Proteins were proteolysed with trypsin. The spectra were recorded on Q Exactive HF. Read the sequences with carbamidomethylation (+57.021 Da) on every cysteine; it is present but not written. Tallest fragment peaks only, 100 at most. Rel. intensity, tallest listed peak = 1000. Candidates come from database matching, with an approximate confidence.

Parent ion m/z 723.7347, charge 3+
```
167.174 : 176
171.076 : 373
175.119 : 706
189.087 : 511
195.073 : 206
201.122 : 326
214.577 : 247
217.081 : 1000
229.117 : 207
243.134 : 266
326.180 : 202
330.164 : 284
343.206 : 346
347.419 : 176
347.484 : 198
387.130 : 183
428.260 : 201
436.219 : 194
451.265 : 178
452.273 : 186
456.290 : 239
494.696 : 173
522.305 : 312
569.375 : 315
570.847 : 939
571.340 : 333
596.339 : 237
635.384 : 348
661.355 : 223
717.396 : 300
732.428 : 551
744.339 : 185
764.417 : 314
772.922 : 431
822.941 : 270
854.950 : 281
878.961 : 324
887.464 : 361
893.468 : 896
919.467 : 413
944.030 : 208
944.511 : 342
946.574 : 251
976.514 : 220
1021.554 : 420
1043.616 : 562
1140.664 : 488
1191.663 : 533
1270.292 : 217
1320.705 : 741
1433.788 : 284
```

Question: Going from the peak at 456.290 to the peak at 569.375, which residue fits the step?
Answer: Observed difference: 113.085. Matching residue: leucine or isoleucine (L/I). Residue mass: 113.084.

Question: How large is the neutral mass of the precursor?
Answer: 2168.182 Da, the result of (m/z minus 1.00728) times 3.

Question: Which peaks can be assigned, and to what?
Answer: y1 175.119 | y3 343.206 | y4 456.290 | y5 569.375 | y6 732.428 | y8 946.574 | y9 1043.616 | y10 1140.664 | y10^2 570.847 | b2 229.117 | b7 744.339 | y3-17 326.180 | a2 201.122 | a3 330.164

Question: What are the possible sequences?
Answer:
1. LDESAEVVVSPPTLYLLPAR (confidence 99%)
Likely also present: TDLEM(+15.99)QIEGLKEELAYLR/3 at m/z 723.04, with b2 217.081 | y3 451.265 | y4 522.305 | y5 635.384 | y7 893.468 | y10 1191.663 | y11 1320.705 | y12 1433.788